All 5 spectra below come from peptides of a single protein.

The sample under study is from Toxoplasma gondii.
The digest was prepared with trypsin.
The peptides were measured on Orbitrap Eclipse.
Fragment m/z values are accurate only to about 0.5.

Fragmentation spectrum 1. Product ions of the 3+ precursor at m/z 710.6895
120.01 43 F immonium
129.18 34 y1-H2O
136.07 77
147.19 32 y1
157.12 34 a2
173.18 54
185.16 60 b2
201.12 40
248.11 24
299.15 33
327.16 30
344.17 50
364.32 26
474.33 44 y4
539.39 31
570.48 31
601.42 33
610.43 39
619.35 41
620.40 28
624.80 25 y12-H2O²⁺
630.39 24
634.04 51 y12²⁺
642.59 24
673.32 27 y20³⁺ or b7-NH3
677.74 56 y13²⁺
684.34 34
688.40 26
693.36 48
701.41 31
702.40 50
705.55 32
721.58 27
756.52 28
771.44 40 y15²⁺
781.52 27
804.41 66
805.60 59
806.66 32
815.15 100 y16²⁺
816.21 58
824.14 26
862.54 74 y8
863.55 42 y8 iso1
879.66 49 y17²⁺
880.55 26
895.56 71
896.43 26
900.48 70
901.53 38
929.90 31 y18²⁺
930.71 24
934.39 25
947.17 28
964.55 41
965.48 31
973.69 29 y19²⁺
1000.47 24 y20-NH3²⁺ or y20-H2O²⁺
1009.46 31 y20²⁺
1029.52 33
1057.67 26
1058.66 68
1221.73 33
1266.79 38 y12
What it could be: {"LASTESTSSPLGHPGSFPVMK": "99%"}

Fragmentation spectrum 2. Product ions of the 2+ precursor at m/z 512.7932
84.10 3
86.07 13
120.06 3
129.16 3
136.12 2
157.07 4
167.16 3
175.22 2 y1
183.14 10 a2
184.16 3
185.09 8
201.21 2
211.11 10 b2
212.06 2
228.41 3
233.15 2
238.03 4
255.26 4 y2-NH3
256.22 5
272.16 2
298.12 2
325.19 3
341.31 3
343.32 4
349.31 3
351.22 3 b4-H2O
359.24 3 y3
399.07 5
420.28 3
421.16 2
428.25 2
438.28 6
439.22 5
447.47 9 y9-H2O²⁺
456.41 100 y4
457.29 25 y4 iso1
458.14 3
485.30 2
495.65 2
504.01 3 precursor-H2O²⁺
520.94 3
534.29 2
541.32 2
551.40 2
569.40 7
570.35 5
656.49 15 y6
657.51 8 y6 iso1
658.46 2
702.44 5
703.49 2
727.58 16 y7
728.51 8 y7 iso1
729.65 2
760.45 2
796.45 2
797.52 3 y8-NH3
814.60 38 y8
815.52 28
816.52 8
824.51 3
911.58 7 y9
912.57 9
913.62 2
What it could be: {"LPSASLPSPR": "99%"}

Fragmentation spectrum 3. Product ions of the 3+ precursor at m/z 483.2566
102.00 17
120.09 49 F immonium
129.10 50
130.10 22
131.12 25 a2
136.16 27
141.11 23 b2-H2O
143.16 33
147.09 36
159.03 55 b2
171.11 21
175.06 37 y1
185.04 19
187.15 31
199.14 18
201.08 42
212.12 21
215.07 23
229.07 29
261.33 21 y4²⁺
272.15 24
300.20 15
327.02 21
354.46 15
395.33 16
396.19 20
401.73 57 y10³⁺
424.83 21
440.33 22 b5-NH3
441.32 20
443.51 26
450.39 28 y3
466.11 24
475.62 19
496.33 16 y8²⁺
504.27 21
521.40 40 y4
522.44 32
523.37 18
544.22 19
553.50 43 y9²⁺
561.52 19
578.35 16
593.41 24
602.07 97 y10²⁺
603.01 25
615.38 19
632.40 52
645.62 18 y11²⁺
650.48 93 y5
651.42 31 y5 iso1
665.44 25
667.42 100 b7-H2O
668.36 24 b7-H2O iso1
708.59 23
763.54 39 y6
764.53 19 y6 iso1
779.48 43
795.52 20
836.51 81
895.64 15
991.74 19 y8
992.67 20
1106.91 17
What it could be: {"TGSPNDLIEAFKR": "99%"}

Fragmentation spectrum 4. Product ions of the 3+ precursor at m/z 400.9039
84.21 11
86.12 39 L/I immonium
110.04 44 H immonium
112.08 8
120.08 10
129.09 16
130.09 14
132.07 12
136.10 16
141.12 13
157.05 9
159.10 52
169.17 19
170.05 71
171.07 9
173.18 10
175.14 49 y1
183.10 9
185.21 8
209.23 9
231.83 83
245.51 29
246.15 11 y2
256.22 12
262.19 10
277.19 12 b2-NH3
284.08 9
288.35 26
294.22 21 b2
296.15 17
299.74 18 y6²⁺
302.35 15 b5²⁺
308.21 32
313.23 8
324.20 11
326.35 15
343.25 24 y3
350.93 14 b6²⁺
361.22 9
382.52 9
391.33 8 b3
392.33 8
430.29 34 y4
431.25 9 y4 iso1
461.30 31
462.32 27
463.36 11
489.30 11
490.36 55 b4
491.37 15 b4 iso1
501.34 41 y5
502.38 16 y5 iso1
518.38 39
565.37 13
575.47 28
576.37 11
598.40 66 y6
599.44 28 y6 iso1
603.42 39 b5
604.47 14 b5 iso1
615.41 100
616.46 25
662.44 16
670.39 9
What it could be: {"HRPVLPASPAR": "99%"}

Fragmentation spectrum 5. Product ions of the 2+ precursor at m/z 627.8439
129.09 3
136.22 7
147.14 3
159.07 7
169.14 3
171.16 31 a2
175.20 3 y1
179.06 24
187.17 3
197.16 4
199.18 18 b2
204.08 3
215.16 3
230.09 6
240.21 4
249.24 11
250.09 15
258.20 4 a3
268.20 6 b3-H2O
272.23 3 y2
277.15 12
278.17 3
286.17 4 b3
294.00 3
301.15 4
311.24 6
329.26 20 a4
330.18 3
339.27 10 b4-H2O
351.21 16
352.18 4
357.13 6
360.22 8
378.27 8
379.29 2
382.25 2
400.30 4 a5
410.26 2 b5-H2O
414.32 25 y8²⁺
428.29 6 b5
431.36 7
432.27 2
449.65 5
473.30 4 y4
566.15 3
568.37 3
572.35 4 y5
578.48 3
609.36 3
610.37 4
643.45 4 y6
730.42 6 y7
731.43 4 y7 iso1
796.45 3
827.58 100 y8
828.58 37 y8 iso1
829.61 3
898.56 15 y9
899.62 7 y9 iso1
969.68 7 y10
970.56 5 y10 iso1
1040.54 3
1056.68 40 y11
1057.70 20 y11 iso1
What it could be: {"VVSAAPSAVNSPR": "99%"}

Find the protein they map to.
Uncharacterized protein (TGME49_252990, S8F7M6).

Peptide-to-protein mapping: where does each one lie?
LPSASLPSPR (30-39), HRPVLPASPAR (40-50), VVSAAPSAVNSPR (113-125), LASTESTSSPLGHPGSFPVMK (190-210), TGSPNDLIEAFKR (323-335).

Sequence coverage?
A total of 68 of 361 residues (19%).